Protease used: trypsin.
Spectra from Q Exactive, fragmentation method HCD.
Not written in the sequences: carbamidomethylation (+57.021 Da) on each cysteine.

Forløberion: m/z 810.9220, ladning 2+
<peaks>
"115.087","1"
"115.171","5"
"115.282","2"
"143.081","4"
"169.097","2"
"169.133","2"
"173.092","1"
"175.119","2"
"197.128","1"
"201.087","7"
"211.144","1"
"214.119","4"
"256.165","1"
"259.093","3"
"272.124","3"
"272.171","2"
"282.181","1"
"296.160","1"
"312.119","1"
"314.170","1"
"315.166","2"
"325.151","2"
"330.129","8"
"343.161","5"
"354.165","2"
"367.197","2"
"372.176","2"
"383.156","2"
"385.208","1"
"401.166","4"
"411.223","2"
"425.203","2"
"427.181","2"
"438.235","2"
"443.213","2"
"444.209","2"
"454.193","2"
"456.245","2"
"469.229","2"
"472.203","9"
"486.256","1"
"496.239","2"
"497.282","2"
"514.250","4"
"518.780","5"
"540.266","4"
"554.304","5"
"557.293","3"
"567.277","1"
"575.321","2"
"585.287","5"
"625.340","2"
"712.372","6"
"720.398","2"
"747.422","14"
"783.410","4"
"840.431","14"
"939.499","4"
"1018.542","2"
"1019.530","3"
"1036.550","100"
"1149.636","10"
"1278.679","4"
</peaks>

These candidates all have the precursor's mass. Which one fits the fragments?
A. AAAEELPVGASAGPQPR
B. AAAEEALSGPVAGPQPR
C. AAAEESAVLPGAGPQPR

A: AAAEELPVGASAGPQPR.

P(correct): 99%
Assignments:
115.087: a2
143.081: b2
169.133: internal PV-28
173.092: internal AE-28
175.119: y1
197.128: internal PV
201.087: internal AE
211.144: internal LP
214.119: b3
259.093: internal EE
272.124: internal AAE
272.171: y2
312.119: internal AEE-18
315.166: a4
325.151: b4-18
330.129: internal AEE
343.161: b4
354.165: internal EEL-18
372.176: internal EEL
401.166: internal AAEE
443.213: internal AEEL
444.209: a5
454.193: b5-18
469.229: internal EELP
472.203: b5
497.282: y4
518.780: y11^2+
554.304: y5
557.293: a6
567.277: b6-18
575.321: y12^2+
585.287: b6
625.340: y6
712.372: y7
783.410: y8
840.431: y9
939.499: y10
1018.542: y11-18
1019.530: y11-17
1036.550: y11
1149.636: y12
1278.679: y13